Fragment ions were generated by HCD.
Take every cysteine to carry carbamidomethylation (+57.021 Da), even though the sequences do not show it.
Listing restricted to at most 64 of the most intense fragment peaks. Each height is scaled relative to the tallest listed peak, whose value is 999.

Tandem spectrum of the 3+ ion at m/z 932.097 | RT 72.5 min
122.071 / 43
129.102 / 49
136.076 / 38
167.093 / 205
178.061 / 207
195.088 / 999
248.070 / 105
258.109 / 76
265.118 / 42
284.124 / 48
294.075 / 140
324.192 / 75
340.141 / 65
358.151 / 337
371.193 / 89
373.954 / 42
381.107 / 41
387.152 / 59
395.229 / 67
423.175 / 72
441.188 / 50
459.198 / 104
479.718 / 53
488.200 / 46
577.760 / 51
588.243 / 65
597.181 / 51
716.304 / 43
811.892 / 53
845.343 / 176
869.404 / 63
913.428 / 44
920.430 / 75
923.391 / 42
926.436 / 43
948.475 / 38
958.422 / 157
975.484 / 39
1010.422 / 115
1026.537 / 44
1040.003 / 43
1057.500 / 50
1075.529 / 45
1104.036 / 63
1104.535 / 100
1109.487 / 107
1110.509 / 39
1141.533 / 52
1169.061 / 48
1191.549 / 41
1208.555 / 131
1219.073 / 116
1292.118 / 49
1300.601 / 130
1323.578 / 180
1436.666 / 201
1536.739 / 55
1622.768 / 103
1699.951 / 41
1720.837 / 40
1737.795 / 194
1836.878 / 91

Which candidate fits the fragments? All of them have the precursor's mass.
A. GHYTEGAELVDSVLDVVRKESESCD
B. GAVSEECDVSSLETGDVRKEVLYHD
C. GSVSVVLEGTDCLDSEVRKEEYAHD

A: GHYTEGAELVDSVLDVVRKESESCD.

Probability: 99%
Identified fragments: 136.076 (Y immonium), 167.093 (a2), 195.088 (b2), 248.070 (internal-SC), 258.109 (internal-EGA), 265.118 (internal-YT), 294.075 (y2), 340.141 (b3-H2O), 358.151 (b3), 371.193 (internal-GAEL), 381.107 (y3), 387.152 (internal-EGAE), 423.175 (b8 2+), 441.188 (b4-H2O), 459.198 (b4), 479.718 (b9 2+), 577.760 (b11-H2O 2+), 588.243 (b5), 597.181 (y5), 716.304 (b7), 811.892 (y14 2+), 845.343 (b8), 869.404 (y15 2+), 926.436 (p-NH3 3+), 958.422 (b9), 975.484 (y17 2+), 1010.422 (y8), 1040.003 (y18 2+), 1057.500 (b10), 1075.529 (y19 2+), 1104.036 (y20 2+), 1104.535 (y20 2+ isotope), 1109.487 (y9), 1208.555 (y10), 1219.073 (y22 2+), 1300.601 (y23 2+), 1323.578 (y11), 1436.666 (y12), 1622.768 (y14), 1737.795 (y15), 1836.878 (y16)